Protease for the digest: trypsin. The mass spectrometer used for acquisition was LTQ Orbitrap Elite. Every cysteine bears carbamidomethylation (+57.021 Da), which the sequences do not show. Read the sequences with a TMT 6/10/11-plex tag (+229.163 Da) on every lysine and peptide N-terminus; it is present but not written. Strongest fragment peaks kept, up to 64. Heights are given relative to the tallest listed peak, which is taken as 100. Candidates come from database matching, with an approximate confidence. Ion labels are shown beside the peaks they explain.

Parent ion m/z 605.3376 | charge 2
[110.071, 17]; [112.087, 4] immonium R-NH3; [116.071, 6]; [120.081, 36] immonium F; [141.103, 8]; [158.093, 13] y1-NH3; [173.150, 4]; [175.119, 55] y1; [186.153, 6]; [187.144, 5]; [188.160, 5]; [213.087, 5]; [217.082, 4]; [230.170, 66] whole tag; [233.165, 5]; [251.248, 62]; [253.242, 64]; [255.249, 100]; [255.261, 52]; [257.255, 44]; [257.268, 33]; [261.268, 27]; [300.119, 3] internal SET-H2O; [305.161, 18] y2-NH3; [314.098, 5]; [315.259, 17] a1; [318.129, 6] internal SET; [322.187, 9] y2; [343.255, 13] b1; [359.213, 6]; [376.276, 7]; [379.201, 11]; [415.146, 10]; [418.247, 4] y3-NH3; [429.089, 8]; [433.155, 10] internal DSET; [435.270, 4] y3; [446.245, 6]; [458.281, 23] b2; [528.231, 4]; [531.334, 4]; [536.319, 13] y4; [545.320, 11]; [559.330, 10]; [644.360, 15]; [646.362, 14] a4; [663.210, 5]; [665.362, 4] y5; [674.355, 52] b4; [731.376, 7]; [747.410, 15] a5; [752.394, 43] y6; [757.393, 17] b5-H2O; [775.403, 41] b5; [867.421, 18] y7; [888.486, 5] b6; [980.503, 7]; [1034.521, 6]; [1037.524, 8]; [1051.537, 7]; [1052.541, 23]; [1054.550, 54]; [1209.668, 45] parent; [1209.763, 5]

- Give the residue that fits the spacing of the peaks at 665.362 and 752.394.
  The match is serine (S): gap 87.032, residue mass 87.032.

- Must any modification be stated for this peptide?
  No reportable modification.

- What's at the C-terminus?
  Arginine, R.

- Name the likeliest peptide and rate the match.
  IDSETLFR
Certainty: almost certain

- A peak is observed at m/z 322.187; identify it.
  The peak at m/z 322.187 is assigned to y2, which represents the last 2 residues (FR), charge 1+.

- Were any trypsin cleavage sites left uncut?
  None present.

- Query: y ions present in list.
  y1, y2, y3, y4, y5, y6 and y7.

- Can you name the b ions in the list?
  b1, b2, b4, b5 and b6.